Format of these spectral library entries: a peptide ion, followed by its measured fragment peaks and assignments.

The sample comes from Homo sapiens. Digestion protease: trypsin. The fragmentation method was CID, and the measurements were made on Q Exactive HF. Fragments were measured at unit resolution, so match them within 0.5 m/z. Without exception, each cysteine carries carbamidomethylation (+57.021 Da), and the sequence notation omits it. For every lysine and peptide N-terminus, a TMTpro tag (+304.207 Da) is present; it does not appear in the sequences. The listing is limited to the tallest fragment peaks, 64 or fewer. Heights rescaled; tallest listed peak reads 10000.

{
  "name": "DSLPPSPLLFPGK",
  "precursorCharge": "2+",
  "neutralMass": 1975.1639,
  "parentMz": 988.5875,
  "peaks": [[321.22, 433], [322.18, 356], [333.21, 2177], [334.25, 855], [335.27, 1086], [336.26, 880], [420.27, 1699, "b1"], [451.29, 519, "y1"], [479.27, 698, "a2"], [489.26, 600, "b2-H2O"], [507.25, 1815, "b2"], [592.45, 1384, "a3"], [602.33, 854, "b3-H2O"], [605.40, 6870, "y3"], [606.40, 940, "y3 M+1"], [620.38, 7378, "b3"], [621.32, 1362, "b3 M+1"], [625.61, 492], [668.40, 4780], [669.42, 3423], [670.43, 2954], [679.03, 1367, "y10^2+"], [717.35, 674, "b4"], [752.45, 3381, "y4"], [753.31, 718, "y4 M+1"], [759.43, 362], [779.28, 593], [780.55, 358], [841.44, 626], [865.49, 1051, "y5"], [883.47, 484, "b6-H2O"], [888.56, 359], [897.68, 467], [901.48, 1451, "b6"], [902.44, 476, "b6 M+1"], [913.54, 455], [936.42, 701], [944.42, 1147], [952.65, 591], [955.76, 392], [956.69, 354], [959.61, 371], [960.56, 576, "y6-H2O"], [968.45, 1053], [970.58, 8320, "a7"], [971.60, 1766], [972.59, 363], [979.66, 1042, "prec-H2O^2+"], [1075.66, 1686, "y7"], [1076.63, 676, "y7 M+1"], [1111.67, 1270, "b8"], [1224.66, 2057, "b9"], [1225.82, 627, "b9 M+1"], [1259.76, 981, "y9"], [1344.90, 359], [1356.08, 419], [1356.78, 10000, "y10"], [1357.81, 4128, "y10 M+1"], [1371.82, 3743, "b10"], [1372.76, 1600, "b10 M+1"], [1556.93, 625, "y12"], [1557.90, 557, "y12 M+1"], [1821.00, 411], [1821.94, 484]]
}
Assignment confidence: secure

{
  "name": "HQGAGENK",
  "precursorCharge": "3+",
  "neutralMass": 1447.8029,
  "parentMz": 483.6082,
  "peaks": [[207.66, 264], [230.26, 369], [283.21, 283], [285.71, 933, "b2^2+"], [305.25, 682], [314.32, 3601, "b3^2+"], [315.23, 258], [335.80, 847], [349.82, 3579, "b4^2+"], [350.73, 262], [378.41, 2130, "b5^2+"], [388.32, 1281], [389.41, 403], [414.19, 306], [420.91, 336], [428.90, 1152], [431.41, 1106, "y6-H2O^2+"], [434.37, 302], [438.35, 307], [440.39, 316, "y6^2+"], [442.49, 7461, "b1"], [443.31, 3579], [448.44, 685], [449.25, 488], [451.55, 6016, "y1"], [452.38, 1743, "y1 M+1"], [457.73, 836], [462.19, 425], [463.23, 725], [466.01, 875], [468.49, 667], [469.37, 779], [472.01, 1766], [472.88, 567], [474.60, 491], [475.24, 1017], [478.01, 10000, "prec-H2O^3+"], [491.22, 342], [495.44, 737], [500.00, 2224, "b7^2+"], [500.91, 570], [504.44, 1284, "y7^2+"], [508.90, 356], [548.33, 485], [553.74, 353], [565.38, 4851, "y2"], [566.30, 1302, "y2 M+1"], [570.26, 646], [596.56, 269], [627.43, 398, "b3"], [638.53, 319], [639.68, 769], [645.03, 889], [646.06, 1083], [647.14, 1484], [647.99, 807], [694.38, 810, "y3"], [695.36, 337, "y3 M+1"], [698.41, 299, "b4"], [751.38, 2258, "y4"], [752.38, 829, "y4 M+1"], [822.40, 372], [852.52, 570], [879.42, 402]]
}
Assignment confidence: secure

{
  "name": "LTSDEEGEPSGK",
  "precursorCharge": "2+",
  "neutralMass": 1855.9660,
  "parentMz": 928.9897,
  "peaks": [[418.31, 1082, "b1"], [451.46, 687, "y1"], [475.67, 810], [508.32, 1063, "y2"], [519.27, 437, "b2"], [537.28, 475], [588.25, 437, "b3-H2O"], [595.24, 459, "y3"], [649.40, 464], [691.46, 471], [692.41, 10000, "y4"], [693.38, 1180], [721.40, 3755, "b4"], [737.40, 533], [752.68, 551], [803.49, 806, "y5-H2O"], [821.49, 481, "y5"], [836.98, 421], [849.31, 463], [850.36, 1235, "b5"], [851.32, 638, "b5 M+1"], [853.59, 451], [875.55, 525], [876.55, 916], [877.61, 448], [878.48, 3247, "y6"], [879.58, 737, "y6 M+1"], [888.09, 600], [893.79, 1114], [897.55, 627], [901.83, 720], [906.23, 670], [909.62, 1162], [910.83, 2690], [911.52, 2981], [912.60, 591], [917.18, 609], [918.84, 5415], [920.02, 2030], [950.42, 7607], [951.42, 1274], [979.46, 3198, "b6"], [980.42, 776, "b6 M+1"], [989.49, 448, "y7-H2O"], [1007.50, 1111, "y7"], [1036.47, 801, "b7"], [1118.54, 1037, "y8-H2O"], [1136.53, 3997, "y8"], [1137.62, 1549, "y8 M+1"], [1147.55, 512, "b8-H2O"], [1165.56, 6948, "b8"], [1166.51, 1626, "b8 M+1"], [1169.56, 417], [1338.75, 757, "y10"], [1439.65, 2500, "y11"], [1627.70, 668], [1678.84, 438], [1696.82, 1840], [1697.78, 797], [1698.86, 1041], [1699.88, 2433], [1700.81, 1461], [1701.79, 1788], [1702.85, 1177]]
}
Assignment confidence: secure

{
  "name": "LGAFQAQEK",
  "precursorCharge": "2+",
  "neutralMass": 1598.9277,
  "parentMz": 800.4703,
  "peaks": [[305.28, 836], [390.31, 1085, "a1"], [418.28, 2325, "b1"], [451.24, 3179, "y1"], [475.32, 1097, "b2"], [489.34, 1517], [546.35, 1776, "b3"], [580.35, 1366, "y2"], [605.48, 1022], [607.34, 1553], [608.40, 3992], [609.34, 828], [636.40, 807], [667.38, 652], [686.06, 735], [693.42, 1995, "b4"], [694.56, 756, "b4 M+1"], [700.26, 762], [708.45, 1654, "y3"], [717.79, 754], [747.66, 1371], [748.33, 815], [750.60, 676], [756.18, 1108], [757.15, 686], [760.16, 765], [764.44, 764], [765.40, 1927], [767.41, 1046], [768.55, 3015], [769.76, 1085], [772.46, 1438], [774.43, 1179], [778.42, 1450], [779.44, 2323, "y4"], [780.36, 1203, "y4 M+1"], [782.46, 10000], [783.52, 1487], [788.21, 665], [789.40, 858], [791.58, 5337, "prec-H2O^2+"], [792.50, 980], [821.51, 1754, "b5"], [892.49, 1821, "b6"], [907.54, 1053, "y5"], [966.49, 717], [975.59, 814], [1020.54, 1697, "b7"], [1054.60, 1881, "y6"], [1077.64, 709], [1121.68, 988], [1149.60, 2773, "b8"], [1182.62, 4277, "y8"], [1183.59, 718, "y8 M+1"], [1295.65, 712], [1370.71, 1559], [1438.81, 1003], [1439.78, 3086], [1440.77, 1926], [1441.74, 1903], [1442.79, 4685], [1443.78, 1909], [1444.77, 4185], [1445.73, 2445]]
}
Assignment confidence: secure

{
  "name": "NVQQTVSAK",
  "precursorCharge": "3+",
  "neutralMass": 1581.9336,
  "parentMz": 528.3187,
  "peaks": [[305.32, 108], [354.82, 178], [387.56, 165], [388.28, 156], [402.22, 166], [405.39, 130], [409.29, 148], [428.57, 115], [429.33, 1247, "b5-H2O^2+"], [438.42, 1545, "b5^2+"], [450.42, 260], [451.32, 3396, "y1"], [452.31, 431, "y1 M+1"], [464.96, 196], [465.94, 131], [469.42, 135], [473.95, 308], [475.17, 100], [478.24, 456], [478.95, 10000, "b6-H2O^2+"], [487.23, 139], [488.02, 5322, "b6^2+"], [493.34, 441], [498.33, 108], [502.02, 158], [507.50, 244], [510.42, 695], [511.36, 159], [513.29, 430], [514.00, 308], [516.68, 799], [518.37, 168], [519.48, 385], [522.34, 1479, "y2"], [523.33, 157, "y2 M+1"], [548.56, 135], [557.74, 2369, "b8-H2O^2+"], [558.36, 1786], [567.02, 821, "b8^2+"], [591.35, 386, "y3-H2O"], [608.46, 435], [609.37, 6343, "y3"], [610.34, 1265, "y3 M+1"], [646.36, 337, "b3"], [654.29, 195], [691.73, 224], [692.58, 111], [708.37, 241, "y4"], [774.40, 356, "b4"], [775.42, 102, "b4 M+1"], [857.51, 188], [875.49, 163], [895.40, 128], [898.44, 148]]
}
Assignment confidence: secure